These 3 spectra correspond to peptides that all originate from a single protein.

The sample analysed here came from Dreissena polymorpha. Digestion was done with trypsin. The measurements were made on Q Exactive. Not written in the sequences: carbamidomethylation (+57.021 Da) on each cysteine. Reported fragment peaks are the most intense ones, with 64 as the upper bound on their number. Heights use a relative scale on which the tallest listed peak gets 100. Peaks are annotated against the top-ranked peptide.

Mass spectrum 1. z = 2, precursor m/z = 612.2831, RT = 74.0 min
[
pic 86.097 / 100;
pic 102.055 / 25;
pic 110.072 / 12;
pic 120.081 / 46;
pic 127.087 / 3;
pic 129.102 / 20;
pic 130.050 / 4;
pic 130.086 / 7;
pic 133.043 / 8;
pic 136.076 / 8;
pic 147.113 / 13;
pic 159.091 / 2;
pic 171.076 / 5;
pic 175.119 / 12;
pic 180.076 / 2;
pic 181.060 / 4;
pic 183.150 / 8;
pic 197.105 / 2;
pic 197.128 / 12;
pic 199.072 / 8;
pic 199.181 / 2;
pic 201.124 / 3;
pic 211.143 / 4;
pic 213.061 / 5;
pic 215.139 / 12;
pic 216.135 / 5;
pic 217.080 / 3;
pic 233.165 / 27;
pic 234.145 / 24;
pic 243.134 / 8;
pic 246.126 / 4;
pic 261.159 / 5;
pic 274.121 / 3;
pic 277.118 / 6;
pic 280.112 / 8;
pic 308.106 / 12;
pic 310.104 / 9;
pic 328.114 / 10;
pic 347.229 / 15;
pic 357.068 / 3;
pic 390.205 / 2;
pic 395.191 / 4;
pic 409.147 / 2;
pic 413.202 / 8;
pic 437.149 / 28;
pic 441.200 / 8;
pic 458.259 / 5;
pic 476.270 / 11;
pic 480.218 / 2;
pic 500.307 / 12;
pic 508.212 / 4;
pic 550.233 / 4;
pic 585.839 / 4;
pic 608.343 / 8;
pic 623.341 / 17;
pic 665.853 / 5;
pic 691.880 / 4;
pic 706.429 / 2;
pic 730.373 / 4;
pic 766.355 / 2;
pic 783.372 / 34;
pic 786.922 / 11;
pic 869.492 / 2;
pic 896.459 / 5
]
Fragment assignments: y1 147.113 | y2 234.145 | y3 347.229 | y4 476.270 | y5 623.341 | y6 783.372 | y7 896.459 | b2 199.072 | b3 328.114 | b4 441.200 | y1-H2O 129.102 | y1-NH3 130.086 | y2-H2O 216.135 | y4-H2O 458.259 | b2-H2O 181.060 | b3-H2O 310.104 | a2 171.076 | a4 413.202 | int LS 201.124 | int EI-CO 215.139 | int EI 243.134 | int IC-CO 246.126 | int IC 274.121 | int FE 277.118 | int CF-CO 280.112 | int CF 308.106 | int FEL 390.205 | int CFE 437.149 | int EICF 550.233 | Imm-L/I 86.097 | Imm-E 102.055 | Imm-F 120.081 | Imm-C(cam) 133.043
Suggested sequence: (-17.03)-QSEICFELSK (very strong, 99%)

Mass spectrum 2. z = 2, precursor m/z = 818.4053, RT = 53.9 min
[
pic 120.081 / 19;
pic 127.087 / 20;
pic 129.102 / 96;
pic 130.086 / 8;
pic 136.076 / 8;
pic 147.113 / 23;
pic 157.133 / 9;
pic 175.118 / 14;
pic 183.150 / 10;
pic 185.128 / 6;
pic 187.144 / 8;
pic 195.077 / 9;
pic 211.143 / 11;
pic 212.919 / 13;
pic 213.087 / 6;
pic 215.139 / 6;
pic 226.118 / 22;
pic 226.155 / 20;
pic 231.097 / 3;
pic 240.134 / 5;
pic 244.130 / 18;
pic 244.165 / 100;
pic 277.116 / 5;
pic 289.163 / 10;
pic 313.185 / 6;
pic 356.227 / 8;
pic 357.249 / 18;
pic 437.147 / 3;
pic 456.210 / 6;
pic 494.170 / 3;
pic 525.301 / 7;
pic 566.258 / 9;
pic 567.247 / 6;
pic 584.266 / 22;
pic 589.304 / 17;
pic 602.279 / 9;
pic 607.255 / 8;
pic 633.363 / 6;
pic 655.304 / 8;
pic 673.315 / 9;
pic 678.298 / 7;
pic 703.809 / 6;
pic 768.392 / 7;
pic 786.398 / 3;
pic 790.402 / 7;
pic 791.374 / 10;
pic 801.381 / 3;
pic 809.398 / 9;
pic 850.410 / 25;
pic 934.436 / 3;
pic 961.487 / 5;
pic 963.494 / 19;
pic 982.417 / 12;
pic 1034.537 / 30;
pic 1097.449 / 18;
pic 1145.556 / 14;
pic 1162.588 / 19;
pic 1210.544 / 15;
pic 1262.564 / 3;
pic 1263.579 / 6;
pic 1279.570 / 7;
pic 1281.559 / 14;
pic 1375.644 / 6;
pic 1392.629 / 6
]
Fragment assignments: y1 147.113 | y2 244.165 | y3 357.249 | y5 633.363 | y7 850.410 | y8 963.494 | y9 1034.537 | y10 1162.588 | b2 231.097 | b5 602.279 | b6 673.315 | b7 786.398 | b11 1279.570 | b12 1392.629 | y1-H2O 129.102 | y1-NH3 130.086 | y2-H2O 226.155 | y10-NH3 1145.556 | b2-H2O 213.087 | b4-H2O 456.210 | b5-H2O 584.266 | b6-H2O 655.304 | b7-H2O 768.392 | b10-NH3^2 567.247 | prec-H2O^2 809.398 | int AL-CO 157.133 | int LP-CO 183.150 | int AL 185.128 | int LP 211.143 | int DK 244.130 | int FE 277.116 | int QAL 313.185 | int CFE 437.147 | int GCFE 494.170 | Imm-F 120.081
Suggested sequence: ETDKQALGCFELPK (very strong, 99%)

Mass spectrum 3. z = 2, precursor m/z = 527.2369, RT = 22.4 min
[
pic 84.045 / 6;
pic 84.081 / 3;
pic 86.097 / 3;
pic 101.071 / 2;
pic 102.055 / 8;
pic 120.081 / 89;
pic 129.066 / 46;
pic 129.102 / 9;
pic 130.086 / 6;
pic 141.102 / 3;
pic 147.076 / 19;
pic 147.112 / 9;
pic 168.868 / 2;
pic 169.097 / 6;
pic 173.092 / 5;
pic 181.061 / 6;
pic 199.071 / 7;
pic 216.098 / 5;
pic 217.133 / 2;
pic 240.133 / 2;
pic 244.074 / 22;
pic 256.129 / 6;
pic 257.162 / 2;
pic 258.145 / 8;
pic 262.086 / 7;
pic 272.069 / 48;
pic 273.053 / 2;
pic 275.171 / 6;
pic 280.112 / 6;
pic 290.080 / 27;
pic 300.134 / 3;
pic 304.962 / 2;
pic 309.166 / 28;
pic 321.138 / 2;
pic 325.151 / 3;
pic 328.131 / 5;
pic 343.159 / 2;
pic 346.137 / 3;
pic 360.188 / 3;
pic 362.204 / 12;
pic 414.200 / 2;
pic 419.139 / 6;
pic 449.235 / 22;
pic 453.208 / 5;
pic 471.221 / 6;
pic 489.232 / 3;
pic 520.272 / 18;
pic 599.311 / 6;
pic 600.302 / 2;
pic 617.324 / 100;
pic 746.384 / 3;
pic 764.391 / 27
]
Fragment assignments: y1 147.112 | y2 275.171 | y3 362.204 | y4 449.235 | y5 520.272 | y6 617.324 | y6^2 309.166 | y7 764.391 | b2 290.080 | y1-H2O 129.102 | y1-NH3 130.086 | y2-H2O 257.162 | y2-NH3 258.145 | y6-H2O 599.311 | y6-NH3 600.302 | y7-H2O 746.384 | b2-H2O 272.069 | b3-H2O 419.139 | a1 102.055 | a2 262.086 | int PA-CO 141.102 | int PA 169.097 | int SQ 216.098 | int PAS 256.129 | int PASS 343.159 | int PASSQ 471.221 | Imm-E-H2O 84.045 | Imm-K-NH3 84.081 | Imm-Q 101.071 | Imm-F 120.081
Suggested sequence: ECFPASSQK (very strong, 99%)

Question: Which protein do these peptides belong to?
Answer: Uncharacterized protein (DPMN_101509, A0A9D4R964).

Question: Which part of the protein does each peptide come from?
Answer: ECFPASSQK (92-100), QSEICFELSK (101-110), ETDKQALGCFELPK (131-144).

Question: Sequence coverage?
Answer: Residue count: 33 covered of 144 total (23%).